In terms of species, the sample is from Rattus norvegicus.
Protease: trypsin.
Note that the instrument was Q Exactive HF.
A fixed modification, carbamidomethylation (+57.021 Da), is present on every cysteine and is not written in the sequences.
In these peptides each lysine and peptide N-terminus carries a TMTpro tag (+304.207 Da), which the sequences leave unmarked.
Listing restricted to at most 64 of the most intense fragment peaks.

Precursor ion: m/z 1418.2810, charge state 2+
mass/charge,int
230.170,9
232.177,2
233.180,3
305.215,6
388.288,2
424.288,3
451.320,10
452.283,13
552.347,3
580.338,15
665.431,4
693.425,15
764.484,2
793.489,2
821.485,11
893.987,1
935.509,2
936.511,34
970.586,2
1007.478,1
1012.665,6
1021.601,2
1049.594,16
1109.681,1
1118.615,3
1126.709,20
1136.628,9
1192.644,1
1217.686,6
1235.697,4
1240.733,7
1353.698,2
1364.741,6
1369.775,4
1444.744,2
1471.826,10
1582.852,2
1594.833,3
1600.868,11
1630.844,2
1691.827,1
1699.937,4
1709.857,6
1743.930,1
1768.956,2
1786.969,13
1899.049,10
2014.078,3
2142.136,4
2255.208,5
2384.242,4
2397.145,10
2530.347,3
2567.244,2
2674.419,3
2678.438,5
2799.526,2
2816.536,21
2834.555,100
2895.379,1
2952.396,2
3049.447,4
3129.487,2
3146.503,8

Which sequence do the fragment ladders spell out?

Neutral mass 2834.547 Da (precursor m/z 1418.2810, 2+).

Series: y; read from: C-terminus; start: water plus a proton (19.018):
y1 451.320: +432.302 = K(+304.21)
y3 1012.665: +561.345 = possibly E + K(+304.21)
y4 1126.709: +114.044 = N
y? 1471.826: +345.117 = a gap, not read here
y? 1600.868: +129.042 = E
y? 1699.937: +99.069 = V
y? 1786.969: +87.032 = S
Delta mass, final y ion to intact peptide (MH+): 1048.59 = a gap, not read here

b series, N-terminal end first, starting from the mass of a proton (1.007):
b1 452.283: +451.276 = F with the terminal +304.21
b2 580.338: +128.055 = Q
b3 693.425: +113.087 = L/I
b4 821.485: +128.060 = Q
b5 936.511: +115.026 = D
b6 1049.594: +113.083 = L/I
b7 1136.628: +87.034 = S
b8 1235.697: +99.069 = V
b9 1364.741: +129.044 = E
b11 1594.833: +230.092 = possibly E + T, or M + V
b12 1709.857: +115.024 = D

Reading, N- to C-terminus: FQLQDLSVE[gap 230.092]DN[gap 561.345]K (unresolved stretches are given as masses). Read L as L or I.

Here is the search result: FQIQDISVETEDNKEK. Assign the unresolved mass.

Gap 230.092 -> TE (230.090)
Gap 561.345 -> K(tmtpro)E (561.345)
The whole peptide comes to 2834.548 Da, against 2834.547 measured.

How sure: firm
Explained peaks:
mz,ion
936.511,b(5)
1126.709,y(4)
1049.594,b(6)
580.338,b(2)
693.425,b(3)
452.283,b(1)
1786.969,y(10)
821.485,b(4)
1600.868,y(8)
1471.826,y(7)
451.320,y(1)
1136.628,b(7)
1217.686,b(8)-H2O
305.215,cleaved tag
1709.857,b(12)
1012.665,y(3)
1364.741,b(9)
1699.937,y(9)
665.431,a(3)
1235.697,b(8)
424.288,a(1)
1118.615,b(7)-H2O
552.347,a(2)
1594.833,b(11)
1582.852,y(8)-H2O
1021.601,a(6)
1768.956,y(10)-H2O
793.489,a(4)
1109.681,y(4)-NH3
1192.644,y(15) 2+
893.987,y(10) 2+